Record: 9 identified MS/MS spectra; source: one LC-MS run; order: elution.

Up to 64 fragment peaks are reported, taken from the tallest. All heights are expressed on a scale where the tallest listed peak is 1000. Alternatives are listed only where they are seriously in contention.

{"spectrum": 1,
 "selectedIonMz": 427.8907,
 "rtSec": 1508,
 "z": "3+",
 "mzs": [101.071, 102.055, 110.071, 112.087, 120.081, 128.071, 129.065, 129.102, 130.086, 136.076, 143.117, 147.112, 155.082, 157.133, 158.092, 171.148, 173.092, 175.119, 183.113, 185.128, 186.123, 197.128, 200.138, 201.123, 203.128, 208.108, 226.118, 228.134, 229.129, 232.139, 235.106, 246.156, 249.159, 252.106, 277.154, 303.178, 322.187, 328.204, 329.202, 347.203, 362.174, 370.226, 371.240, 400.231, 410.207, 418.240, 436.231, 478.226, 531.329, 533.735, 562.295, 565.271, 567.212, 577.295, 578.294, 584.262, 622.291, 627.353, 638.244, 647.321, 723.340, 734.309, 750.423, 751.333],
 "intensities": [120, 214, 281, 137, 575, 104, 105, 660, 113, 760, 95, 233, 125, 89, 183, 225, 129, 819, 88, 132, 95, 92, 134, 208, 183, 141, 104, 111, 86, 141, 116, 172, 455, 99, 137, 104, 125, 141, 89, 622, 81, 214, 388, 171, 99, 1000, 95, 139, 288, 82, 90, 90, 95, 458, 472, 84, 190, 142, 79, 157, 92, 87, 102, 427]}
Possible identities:
1. LAHNEGELATAR (confidence 99%)
Mass error: +2.3 ppm
Protein match: (S)-2-hydroxy-acid oxidase (Mp_6g17970, A0AAF6BT81)
Protein positions: 85-96
Fragment matches: y4 (418.240) | y1 (175.119) | y3 (347.203) | b7 (751.333) | y5 (531.329) | H immonium (110.071) | E immonium (102.055) | b6 (622.291) | y1-NH3 (158.092) | y2 (246.156) | y4-H2O (400.231) | R-NH3 immonium (112.087) | b2 (185.128) | b3 (322.187) | b4 (436.231) | a7 (723.340) | b5 (565.271) | a2 (157.133) | b7-NH3 (734.309) | y2-NH3 (229.129)

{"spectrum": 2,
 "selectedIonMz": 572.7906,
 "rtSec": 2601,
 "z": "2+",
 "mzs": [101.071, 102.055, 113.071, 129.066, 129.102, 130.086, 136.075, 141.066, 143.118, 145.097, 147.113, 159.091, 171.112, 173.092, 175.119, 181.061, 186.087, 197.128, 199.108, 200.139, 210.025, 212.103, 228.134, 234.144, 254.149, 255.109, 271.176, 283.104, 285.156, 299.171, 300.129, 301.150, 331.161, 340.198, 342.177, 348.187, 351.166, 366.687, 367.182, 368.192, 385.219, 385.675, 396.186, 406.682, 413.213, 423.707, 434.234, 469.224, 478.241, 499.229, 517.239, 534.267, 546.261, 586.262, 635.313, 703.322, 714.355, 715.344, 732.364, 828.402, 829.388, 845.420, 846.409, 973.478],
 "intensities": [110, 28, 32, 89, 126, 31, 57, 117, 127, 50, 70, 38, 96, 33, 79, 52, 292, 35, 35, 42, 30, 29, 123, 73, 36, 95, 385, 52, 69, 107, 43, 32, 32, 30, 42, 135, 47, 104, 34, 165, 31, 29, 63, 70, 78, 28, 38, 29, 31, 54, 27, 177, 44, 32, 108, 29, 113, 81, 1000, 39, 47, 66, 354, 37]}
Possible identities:
1. AGGLNPTWNSK (confidence 99%)
Mass error: -0.5 ppm
Protein match: C2 domain-containing protein (MARPO_0015s0136, A0A2R6XGX5)
Protein positions: 46-56
Fragment matches: y6 (732.364) | a4 (271.176) | y7 (846.409) | b3 (186.087) | y4 (534.267) | y3 (348.187) | int GL-CO (143.118) | y1-H2O (129.102) | int LN (228.134) | y6-H2O (714.355) | a2 (101.071) | y5 (635.313) | b4 (299.171) | y6^2 (366.687) | int GL (171.112) | b2 (129.066) | y6-NH3 (715.344) | b5 (413.213) | y2 (234.144) | y1 (147.113) | int GLN (285.156) | b5-NH3 (396.186) | int NPTW (499.229) | y7-NH3 (829.388) | int LN-CO (200.139) | int GGLN (342.177) | y7-H2O (828.402) | W immonium (159.091) | int PT (199.108) | y3-NH3 (331.161) | int PTWNS (586.262) | y1-NH3 (130.086) | a5 (385.219) | int NP (212.103) | y7^2 (423.707) | y4-NH3 (517.239)

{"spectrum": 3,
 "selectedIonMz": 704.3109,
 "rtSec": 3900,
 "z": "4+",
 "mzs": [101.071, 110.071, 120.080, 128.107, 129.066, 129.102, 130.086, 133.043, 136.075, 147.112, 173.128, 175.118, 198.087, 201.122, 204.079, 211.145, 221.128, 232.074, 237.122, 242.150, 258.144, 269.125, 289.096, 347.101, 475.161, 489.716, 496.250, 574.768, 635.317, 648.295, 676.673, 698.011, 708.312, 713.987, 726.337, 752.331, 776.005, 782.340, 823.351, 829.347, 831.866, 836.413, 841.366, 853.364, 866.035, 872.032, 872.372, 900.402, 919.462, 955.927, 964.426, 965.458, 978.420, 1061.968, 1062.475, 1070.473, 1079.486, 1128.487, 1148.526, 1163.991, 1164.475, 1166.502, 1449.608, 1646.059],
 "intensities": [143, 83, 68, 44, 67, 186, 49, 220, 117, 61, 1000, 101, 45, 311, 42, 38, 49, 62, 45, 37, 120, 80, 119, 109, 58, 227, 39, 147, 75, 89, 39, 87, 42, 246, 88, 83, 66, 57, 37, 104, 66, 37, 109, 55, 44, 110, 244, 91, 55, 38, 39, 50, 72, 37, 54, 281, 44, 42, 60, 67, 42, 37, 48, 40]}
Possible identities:
1. TVGAC(cam)ADPDQHVNWDGIHDTEAYSR (confidence 99%)
Mass error: +1.6 ppm
Protein match: Uncharacterized protein (AXG93_412s1270, A0A176VMU1)
Protein positions: 381-405
Fragment matches: a2 (173.128) | b2 (201.122) | y18^2 (1070.473) | y18^3 (713.987) | y23^3 13C (872.372) | y8^2 (489.716) | C(cam) immonium (133.043) | y10^2 (574.768) | Q immonium (101.071) | b3 (258.144) | int GAC(cam) (289.096) | Y immonium (136.075) | y23^3 (872.032) | int C(cam)AD (347.101) | y7 (841.366) | y21^3 (829.347) | y1 (175.118) | y15^2 (900.402) | y6 (726.337) | y19^3 (752.331) | H immonium (110.071) | y8 (978.420) | int GA (129.066) | y20^3 (776.005) | y14^2 (831.866) | int AC(cam) (232.074) | y10 (1148.526) | y13^2 (782.340) | y18-NH3^2 13C (1062.475) | int AC(cam)-CO (204.079) | y16^2 (964.426) | y4 (496.250) | y16-NH3^2 (955.927) | y7-H2O (823.351) | y18-NH3^2 (1061.968)

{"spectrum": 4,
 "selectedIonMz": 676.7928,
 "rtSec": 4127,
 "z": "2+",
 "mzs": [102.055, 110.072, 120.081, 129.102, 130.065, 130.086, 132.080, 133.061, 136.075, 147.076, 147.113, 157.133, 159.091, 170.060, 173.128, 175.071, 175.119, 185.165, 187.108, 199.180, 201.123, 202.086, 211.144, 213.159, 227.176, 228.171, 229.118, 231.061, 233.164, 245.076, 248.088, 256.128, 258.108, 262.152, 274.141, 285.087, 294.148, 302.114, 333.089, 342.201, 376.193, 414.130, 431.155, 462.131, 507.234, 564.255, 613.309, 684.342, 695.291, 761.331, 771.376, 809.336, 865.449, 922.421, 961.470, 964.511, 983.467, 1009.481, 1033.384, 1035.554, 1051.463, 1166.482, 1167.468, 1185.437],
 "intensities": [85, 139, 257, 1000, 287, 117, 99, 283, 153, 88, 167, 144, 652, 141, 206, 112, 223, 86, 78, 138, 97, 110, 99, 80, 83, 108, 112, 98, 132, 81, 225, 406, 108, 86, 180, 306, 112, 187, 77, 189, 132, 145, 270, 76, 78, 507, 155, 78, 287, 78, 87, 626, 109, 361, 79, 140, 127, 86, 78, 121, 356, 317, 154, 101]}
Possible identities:
1. WDELNMGMNSR (confidence 99%)
Mass error: +4.5 ppm
Fragment matches: W immonium (159.091) | y7 (809.336) | y5 (564.255) | y8 (922.421) | y9 (1051.463) | y10 (1166.482) | y6 (695.291) | b3 (431.155) | y1 (175.119) | b2 (302.114) | y3 (376.193) | y2 (262.152) | E immonium (102.055) | y4 (507.234)

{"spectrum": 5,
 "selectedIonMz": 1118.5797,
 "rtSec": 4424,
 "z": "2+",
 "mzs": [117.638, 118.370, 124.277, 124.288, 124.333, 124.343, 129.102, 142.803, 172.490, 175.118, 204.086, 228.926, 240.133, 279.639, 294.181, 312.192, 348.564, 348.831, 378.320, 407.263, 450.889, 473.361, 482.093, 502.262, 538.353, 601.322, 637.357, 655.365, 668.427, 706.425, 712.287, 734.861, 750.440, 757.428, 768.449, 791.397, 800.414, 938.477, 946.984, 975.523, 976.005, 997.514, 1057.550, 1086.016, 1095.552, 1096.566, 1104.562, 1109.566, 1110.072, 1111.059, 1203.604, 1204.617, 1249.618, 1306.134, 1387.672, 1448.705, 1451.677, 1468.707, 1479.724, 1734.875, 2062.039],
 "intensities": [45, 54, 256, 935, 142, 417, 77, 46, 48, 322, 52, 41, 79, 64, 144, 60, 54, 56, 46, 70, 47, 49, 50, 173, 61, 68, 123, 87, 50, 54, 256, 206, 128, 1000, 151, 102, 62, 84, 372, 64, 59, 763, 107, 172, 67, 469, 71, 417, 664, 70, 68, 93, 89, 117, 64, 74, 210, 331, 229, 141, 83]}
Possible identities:
1. IETPLTIPNAEANDVRPTER (confidence 90%)
Mass error: -2.1 ppm
Protein match: Uncharacterized protein (AXG93_3546s1160, A0A176WQF5)
Protein positions: 137-156
Fragment matches: y6 (757.428) | y18^2 (997.514) | parent-NH3^2 (1110.072) | parent-H2O^2 (1109.566) | y17^2 (946.984) | y13 (1468.707) | y1 (175.118) | b14 (1479.724) | y13-NH3 (1451.677) | y13^2 (734.861) | y4 (502.262) | b7 (768.449) | int TPL-H2O (294.181) | b16 (1734.875) | b7-H2O (750.440) | b6-H2O (637.357) | y9 (1057.550) | y14^2 (791.397) | b6 (655.365) | y17-NH3^2 (938.477) | b19 (2062.039) | int TPL (312.192)

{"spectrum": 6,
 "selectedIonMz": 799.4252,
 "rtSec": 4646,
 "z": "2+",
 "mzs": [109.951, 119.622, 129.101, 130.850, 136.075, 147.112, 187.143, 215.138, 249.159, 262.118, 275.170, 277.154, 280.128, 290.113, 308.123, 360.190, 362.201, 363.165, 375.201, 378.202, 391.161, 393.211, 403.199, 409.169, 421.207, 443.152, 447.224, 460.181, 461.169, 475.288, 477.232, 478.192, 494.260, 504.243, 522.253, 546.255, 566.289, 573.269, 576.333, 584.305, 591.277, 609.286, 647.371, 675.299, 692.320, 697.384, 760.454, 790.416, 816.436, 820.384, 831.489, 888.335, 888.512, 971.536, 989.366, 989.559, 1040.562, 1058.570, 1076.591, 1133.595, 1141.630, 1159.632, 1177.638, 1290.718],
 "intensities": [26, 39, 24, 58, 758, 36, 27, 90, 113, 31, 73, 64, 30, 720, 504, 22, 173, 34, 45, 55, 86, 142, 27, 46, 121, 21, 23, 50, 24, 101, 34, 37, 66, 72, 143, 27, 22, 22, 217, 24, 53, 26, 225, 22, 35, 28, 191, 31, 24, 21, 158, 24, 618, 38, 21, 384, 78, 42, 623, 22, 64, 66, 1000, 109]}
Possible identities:
1. GSYITSTGALATLSGAK (confidence 99%)
Mass error: -0.0 ppm
Fragment matches: y13 (1177.638) | Y immonium (136.075) | b3-H2O (290.113) | y12 (1076.591) | y10 (888.512) | b3 (308.123) | y11 (989.559) | y7 (647.371) | y6 (576.333) | y8 (760.454) | y4 (362.201) | y9 (831.489) | b5 (522.253) | a4 (393.211) | b4 (421.207) | int YI-CO (249.159) | y14 (1290.718) | y5 (475.288) | int IT (215.138) | y3 (275.170) | b5-H2O (504.243) | a5 (494.260) | y13-H2O (1159.632) | int YI (277.154) | int YIT (378.202) | b6-H2O (591.277) | y1 (147.112) | b7-H2O (692.320) | parent-H2O^2 (790.416) | a3 (280.128) | b4-H2O (403.199) | int IT-CO (187.143) | b6 (609.286) | y1-H2O (129.101) | int YIT-H2O (360.190) | b9-H2O (820.384)

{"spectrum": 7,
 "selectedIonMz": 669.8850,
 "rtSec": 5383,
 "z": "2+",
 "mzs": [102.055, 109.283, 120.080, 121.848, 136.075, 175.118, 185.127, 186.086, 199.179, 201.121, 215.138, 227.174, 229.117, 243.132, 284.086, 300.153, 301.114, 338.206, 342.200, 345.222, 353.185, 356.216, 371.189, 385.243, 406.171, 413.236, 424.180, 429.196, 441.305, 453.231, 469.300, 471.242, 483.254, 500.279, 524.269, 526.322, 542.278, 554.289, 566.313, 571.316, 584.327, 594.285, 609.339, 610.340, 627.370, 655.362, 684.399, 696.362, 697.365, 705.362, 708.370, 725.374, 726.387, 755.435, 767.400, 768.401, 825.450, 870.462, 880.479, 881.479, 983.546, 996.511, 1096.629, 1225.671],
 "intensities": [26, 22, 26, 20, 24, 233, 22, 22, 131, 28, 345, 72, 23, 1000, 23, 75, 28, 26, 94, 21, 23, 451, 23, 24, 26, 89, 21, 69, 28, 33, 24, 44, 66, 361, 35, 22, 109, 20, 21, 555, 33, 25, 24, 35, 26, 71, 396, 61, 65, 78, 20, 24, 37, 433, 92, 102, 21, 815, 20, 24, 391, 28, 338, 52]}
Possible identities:
1. IELLDAIAPLDR (confidence 99%)
Mass error: -0.0 ppm
Fragment matches: b2 (243.132) | y8 (870.462) | y5 (571.316) | b3 (356.216) | y7 (755.435) | y6 (684.399) | y9 (983.546) | y4 (500.279) | a2 (215.138) | y10 (1096.629) | y1 (175.118) | int LL-CO (199.179) | int LLD (342.200) | int LLDA (413.236) | int LDA (300.153) | int LL (227.174) | b6 (655.362) | y4-NH3 (483.254) | y11 (1225.671) | int ELLD (471.242) | b5 (584.327) | int LD-CO (201.121) | a4 (441.305) | E immonium (102.055) | b3-H2O (338.206) | a6 (627.370) | b4 (469.300) | int LD (229.117) | int DAIA (371.189) | int AI (185.127) | b5-H2O (566.313) | y5-NH3 (554.289)
Apparently also in the isolation window: EPGSAIGLVGQDIASTYGLR/3 at m/z 668.69, with y3 (345.222) | y6 (696.362) | b8 (725.374) | y7 (767.400) | y8 (880.479)

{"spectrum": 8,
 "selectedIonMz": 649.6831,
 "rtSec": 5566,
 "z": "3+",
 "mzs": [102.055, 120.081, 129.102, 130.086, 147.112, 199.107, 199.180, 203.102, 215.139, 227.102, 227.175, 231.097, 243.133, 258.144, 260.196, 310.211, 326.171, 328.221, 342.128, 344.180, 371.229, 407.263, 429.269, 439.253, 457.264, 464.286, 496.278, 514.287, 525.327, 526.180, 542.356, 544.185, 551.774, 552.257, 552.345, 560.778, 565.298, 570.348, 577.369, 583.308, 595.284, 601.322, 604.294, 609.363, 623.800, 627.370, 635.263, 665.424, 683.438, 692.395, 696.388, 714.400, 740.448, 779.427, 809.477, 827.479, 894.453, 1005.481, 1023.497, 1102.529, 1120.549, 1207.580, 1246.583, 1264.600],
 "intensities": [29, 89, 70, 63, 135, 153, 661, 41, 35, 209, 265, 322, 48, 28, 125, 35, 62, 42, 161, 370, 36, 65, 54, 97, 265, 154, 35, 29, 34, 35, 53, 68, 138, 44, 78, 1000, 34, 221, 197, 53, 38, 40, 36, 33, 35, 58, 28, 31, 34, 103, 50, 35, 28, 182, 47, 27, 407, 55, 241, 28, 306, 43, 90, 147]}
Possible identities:
1. LITELIGSPEDSDLGFLK (confidence 99%)
Mass error: +1.4 ppm
Protein match: Mitogen-activated protein kinase (AXG93_4773s1190, A0A176WLN0)
Protein positions: 253-270
Fragment matches: y10^2 (560.778) | a2 (199.180) | y8 (894.453) | int ITE (344.180) | int TE (231.097) | y10 (1120.549) | b2 (227.175) | b4 (457.264) | y9 (1023.497) | b5 (570.348) | int PE (227.102) | y5 (577.369) | y7 (779.427) | int PED (342.128) | y4 (464.286) | int PE-CO (199.107) | y12 (1264.600) | y10-H2O^2 (551.774) | y1 (147.112) | y2 (260.196) | y6 (692.395) | b4-H2O (439.253) | y12-H2O (1246.583) | F immonium (120.081) | y1-H2O (129.102) | int PEDSD (544.185) | y3 (407.263) | y1-NH3 (130.086) | int ITE-H2O (326.171) | y9-H2O (1005.481) | a4 (429.269) | a5 (542.356) | int EL (243.133) | b8-H2O (809.477) | y11 (1207.580) | b3 (328.221) | int TE-CO (203.102) | y11-H2O^2 (595.284) | int LIGS (371.229) | y11^2 (604.294) | y12-H2O^2 (623.800) | int IT (215.139) | b3-H2O (310.211) | b6 (683.438) | b6-H2O (665.424) | E immonium (102.055) | b7 (740.448) | y10-H2O (1102.529) | int IGS (258.144) | b8 (827.479)

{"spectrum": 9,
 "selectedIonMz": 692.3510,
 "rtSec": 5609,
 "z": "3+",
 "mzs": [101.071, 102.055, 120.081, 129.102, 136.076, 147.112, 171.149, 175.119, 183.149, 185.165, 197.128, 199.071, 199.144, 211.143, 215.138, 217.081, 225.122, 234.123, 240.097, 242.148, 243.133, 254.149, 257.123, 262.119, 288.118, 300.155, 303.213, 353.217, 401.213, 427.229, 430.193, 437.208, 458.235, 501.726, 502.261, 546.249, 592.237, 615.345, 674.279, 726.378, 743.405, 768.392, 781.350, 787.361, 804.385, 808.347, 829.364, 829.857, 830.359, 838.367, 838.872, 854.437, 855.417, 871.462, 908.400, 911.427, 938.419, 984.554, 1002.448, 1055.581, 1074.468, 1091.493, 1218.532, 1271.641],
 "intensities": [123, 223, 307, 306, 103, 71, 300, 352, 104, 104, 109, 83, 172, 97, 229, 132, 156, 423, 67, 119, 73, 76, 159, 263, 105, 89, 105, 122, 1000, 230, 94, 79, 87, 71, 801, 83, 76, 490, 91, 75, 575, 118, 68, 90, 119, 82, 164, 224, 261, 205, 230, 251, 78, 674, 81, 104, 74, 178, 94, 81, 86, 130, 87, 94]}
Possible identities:
1. NFNSEVLSEAIQQLTPER (confidence 99%)
Mass error: -0.9 ppm
Protein match: Peptidase M16 N-terminal domain-containing protein (AXG93_786s1010, A0A176WJH7)
Protein positions: 431-448
Fragment matches: y3 (401.213) | y4 (502.261) | y7 (871.462) | y6 (743.405) | y5 (615.345) | a2 (234.123) | y1 (175.119) | F immonium (120.081) | b2 (262.119) | y7-NH3 (854.437) | y7-H2O^2 (427.229) | int LT (215.138) | E immonium (102.055) | y8 (984.554) | int QQ (257.123) | int SE (217.081) | b10 (1091.493) | Q immonium (101.071) | b7 (804.385) | int IQ (242.148) | int LT-H2O (197.128) | int SEA (288.118) | b9-H2O (1002.448) | int NSEV (430.193) | b6-NH3 (674.279) | b7-NH3 (787.361) | b10-NH3 (1074.468) | int SE-H2O (199.071) | y9 (1055.581) | b5 (592.237) | y6-NH3 (726.378)

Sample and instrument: The sample under study is from Marchantia polymorpha. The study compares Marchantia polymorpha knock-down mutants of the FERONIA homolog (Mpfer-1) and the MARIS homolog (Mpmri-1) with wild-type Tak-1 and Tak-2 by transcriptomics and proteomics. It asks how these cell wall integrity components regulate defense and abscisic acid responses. Experimental condition: run type: fraction series; material: thallus with rhizoids; pooled conditions: Tak-1, Tak-2, Mpfer-1, Mpmri-1; extract: strong cation exchange fractionation; fraction: SCX fraction 7. enzyme=trypsin. Precursors were fragmented using HCD; instrument: Q Exactive Plus.